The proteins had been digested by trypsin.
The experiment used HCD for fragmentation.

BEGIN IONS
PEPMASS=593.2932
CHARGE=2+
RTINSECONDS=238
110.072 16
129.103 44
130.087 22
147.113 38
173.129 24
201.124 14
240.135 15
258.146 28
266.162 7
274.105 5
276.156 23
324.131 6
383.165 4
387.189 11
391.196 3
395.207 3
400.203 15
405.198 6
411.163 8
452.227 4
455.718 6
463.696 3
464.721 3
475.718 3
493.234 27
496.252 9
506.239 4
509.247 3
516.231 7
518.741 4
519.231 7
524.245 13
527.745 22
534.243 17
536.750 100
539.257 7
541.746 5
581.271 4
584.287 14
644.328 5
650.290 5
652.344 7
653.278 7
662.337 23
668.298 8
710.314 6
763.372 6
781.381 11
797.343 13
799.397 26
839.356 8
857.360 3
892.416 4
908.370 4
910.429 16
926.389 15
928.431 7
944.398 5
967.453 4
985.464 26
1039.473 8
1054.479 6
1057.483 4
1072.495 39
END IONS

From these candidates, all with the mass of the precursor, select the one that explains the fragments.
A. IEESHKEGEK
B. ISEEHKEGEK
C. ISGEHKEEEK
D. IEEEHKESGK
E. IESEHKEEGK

(C)

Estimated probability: 0.99
Ion assignments:
147.113,y1 +K
276.156,y2 +E
405.198,y3 +E
534.243,y4 +E
662.337,y5 +K
799.397,y6 +H
400.203,y6++
928.431,y7 +E
464.721,y7++
985.464,y8 +G
493.234,y8++
1072.495,y9 +S
536.750,y9++
201.124,b2 +IS
258.146,b3 +G
387.189,b4 +E
524.245,b5 +H
652.344,b6 +K
781.381,b7 +E
391.196,b7++
910.429,b8 +E
455.718,b8++
1039.473,b9 +E
129.103,y1-H2O
130.087,y1-NH3
516.231,y4-H2O
644.328,y5-H2O
967.453,y8-H2O
1054.479,y9-H2O
527.745,y9-H2O++
240.135,b3-H2O
506.239,b5-H2O
763.372,b7-H2O
892.416,b8-H2O
173.129,a2
496.252,a5
584.287,p-H2O++
266.162,internal-HK
274.105,internal-SGE
324.131,internal-GEH
395.207,internal-EHK
411.163,internal-SGEH
452.227,internal-GEHK
110.072,Imm-H